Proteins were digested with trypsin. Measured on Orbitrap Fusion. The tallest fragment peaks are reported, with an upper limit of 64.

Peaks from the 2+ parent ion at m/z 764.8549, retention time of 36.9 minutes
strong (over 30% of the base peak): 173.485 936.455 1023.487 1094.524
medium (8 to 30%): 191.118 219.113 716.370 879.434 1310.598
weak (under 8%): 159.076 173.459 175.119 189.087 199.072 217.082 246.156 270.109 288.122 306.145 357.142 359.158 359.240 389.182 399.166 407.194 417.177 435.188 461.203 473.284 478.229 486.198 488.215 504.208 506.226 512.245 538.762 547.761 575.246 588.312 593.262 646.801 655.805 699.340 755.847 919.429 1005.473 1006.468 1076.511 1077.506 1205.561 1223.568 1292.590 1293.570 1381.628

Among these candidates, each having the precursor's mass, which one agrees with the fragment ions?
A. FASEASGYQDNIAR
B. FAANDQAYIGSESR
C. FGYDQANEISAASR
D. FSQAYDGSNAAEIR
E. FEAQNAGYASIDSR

Answer: A
The matched b and y ions number 21 for A, 6 for B, 2 for C, 2 for D and 2 for E.

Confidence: 99%
Peak assignments:
ion	m/z
int. AS	159.08
y1	175.12
int. SE-CO	189.09
a2	191.12
int. SE-H2O	199.07
int. SE	217.08
b2	219.11
y2	246.16
int. ASE-H2O	270.11
int. ASE	288.12
b3	306.15
int. ASEA	359.16
y3	359.24
a4	407.19
b4-H2O	417.18
b4	435.19
y4	473.28
a5	478.23
b5-H2O	488.22
b5	506.23
y9 2+	512.25
y10-H2O 2+	538.76
y10 2+	547.76
b6-H2O	575.25
y5	588.31
b6	593.26
y12-H2O 2+	646.80
y12 2+	655.81
y6-NH3	699.34
y6	716.37
parent-H2O 2+	755.85
y7	879.43
y8-NH3	919.43
y8	936.46
y9-H2O	1005.47
y9-NH3	1006.47
y9	1023.49
y10-H2O	1076.51
y10-NH3	1077.51
y10	1094.52
y11-H2O	1205.56
y11	1223.57
y12-H2O	1292.59
y12-NH3	1293.57
y12	1310.60
y13	1381.63